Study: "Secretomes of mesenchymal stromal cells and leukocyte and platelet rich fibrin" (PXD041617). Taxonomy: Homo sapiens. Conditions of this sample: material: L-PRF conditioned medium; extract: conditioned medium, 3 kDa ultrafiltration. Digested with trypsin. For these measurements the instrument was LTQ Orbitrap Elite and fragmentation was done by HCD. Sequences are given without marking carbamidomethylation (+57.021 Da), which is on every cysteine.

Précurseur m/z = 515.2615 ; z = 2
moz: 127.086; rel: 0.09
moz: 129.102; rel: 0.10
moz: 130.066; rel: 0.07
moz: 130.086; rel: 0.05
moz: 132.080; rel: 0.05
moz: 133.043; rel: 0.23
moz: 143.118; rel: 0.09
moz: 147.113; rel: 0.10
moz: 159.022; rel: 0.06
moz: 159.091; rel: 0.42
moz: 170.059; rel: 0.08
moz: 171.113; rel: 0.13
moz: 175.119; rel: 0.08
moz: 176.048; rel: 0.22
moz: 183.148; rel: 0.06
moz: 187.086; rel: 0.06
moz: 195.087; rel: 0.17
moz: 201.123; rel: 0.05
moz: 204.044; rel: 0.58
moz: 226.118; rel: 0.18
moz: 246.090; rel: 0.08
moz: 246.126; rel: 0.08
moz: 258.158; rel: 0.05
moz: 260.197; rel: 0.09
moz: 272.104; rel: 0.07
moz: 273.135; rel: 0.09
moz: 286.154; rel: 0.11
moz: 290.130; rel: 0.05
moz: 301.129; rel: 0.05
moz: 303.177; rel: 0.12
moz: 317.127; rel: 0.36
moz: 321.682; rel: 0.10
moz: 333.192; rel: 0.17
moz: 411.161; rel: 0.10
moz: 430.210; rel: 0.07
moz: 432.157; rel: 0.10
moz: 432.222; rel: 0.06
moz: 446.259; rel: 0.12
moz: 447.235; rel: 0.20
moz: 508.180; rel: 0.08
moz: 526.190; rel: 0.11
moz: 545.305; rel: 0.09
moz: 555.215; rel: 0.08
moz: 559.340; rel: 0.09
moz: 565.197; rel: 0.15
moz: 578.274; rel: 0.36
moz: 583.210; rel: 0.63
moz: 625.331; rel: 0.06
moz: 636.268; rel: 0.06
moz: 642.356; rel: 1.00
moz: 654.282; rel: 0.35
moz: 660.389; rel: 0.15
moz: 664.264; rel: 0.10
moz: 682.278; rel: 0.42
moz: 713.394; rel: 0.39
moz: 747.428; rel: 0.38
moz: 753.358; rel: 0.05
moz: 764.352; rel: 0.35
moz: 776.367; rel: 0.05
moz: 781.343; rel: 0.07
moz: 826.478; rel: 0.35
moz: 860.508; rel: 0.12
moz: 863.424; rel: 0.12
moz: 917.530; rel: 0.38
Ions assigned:
175.119 → y1 +R
303.177 → y3 +GA
432.222 → y4 +E
545.305 → y5 +L
642.356 → y6 +P
321.682 → y6^2+
713.394 → y7 +A
826.478 → y8 +L
204.044 → b1 +[Carbamyl]-C
317.127 → b2 +L
286.154 → y3-17
625.331 → y6-17
176.048 → a1
133.043 → C(cam) immonium
Top hit: [Carbamyl]-CLAPLEGAR 90%
Modified residues: carbamylation on the N-terminus | Formula: C42H72N14O14S | Calculated mass: 1028.5073 Da | Precursor error: +1.1 ppm | Share of listed intensity explained: 34% | Measured neutral mass: 1028.508 Da | Stretches of unproven order: G7-A8